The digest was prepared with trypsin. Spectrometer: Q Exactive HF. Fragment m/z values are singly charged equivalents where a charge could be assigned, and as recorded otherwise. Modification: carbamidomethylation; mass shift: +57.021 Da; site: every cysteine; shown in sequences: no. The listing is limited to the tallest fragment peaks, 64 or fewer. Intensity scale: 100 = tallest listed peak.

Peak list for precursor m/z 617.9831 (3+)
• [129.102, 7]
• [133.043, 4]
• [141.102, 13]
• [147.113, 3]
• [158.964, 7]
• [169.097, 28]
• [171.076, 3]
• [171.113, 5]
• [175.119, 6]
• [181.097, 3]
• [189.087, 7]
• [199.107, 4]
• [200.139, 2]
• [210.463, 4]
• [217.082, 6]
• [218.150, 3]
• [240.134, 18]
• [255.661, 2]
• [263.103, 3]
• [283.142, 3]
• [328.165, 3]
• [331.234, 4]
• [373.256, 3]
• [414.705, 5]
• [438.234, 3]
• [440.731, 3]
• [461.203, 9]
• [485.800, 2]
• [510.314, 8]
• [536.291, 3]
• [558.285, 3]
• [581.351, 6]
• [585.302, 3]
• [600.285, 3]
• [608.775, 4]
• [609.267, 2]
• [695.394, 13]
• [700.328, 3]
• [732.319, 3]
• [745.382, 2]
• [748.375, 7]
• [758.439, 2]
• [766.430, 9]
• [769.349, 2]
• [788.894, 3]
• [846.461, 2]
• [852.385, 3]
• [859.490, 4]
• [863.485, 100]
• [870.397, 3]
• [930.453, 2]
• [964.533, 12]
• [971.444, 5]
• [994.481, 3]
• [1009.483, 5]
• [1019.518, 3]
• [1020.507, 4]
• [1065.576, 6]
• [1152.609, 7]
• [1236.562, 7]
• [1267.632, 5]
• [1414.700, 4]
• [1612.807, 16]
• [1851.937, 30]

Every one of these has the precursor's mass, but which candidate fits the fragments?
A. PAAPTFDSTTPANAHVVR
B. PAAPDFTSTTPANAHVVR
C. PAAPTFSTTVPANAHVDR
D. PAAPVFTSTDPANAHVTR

Choose A, PAAPTFDSTTPANAHVVR. b and y ions matched: 19 for A, 15 for B, 8 for C and 5 for D.

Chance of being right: 0.99
Annotated peaks: y1 = 175.12, y3 = 373.26, y4 = 510.31, y4(2+) = 255.66, y5 = 581.35, y6 = 695.39, y7 = 766.43, y8 = 863.49, y9 = 964.53, y10 = 1065.58, y11 = 1152.61, y12 = 1267.63, y13 = 1414.70, y15 = 1612.81, b2 = 169.10, b3 = 240.13, b5 = 438.23, b6 = 585.30, b7 = 700.33, y8-NH3 = 846.46, b8-H2O = 769.35, b9-H2O = 870.40, b10-H2O = 971.44, a2 = 141.10, precursor = 1851.94, internal ST-H2O = 171.08, internal PT-CO = 171.11, internal PT-H2O = 181.10, internal ST = 189.09, internal PT = 199.11, internal FD = 263.10, internal PAN = 283.14, internal PTFD = 461.20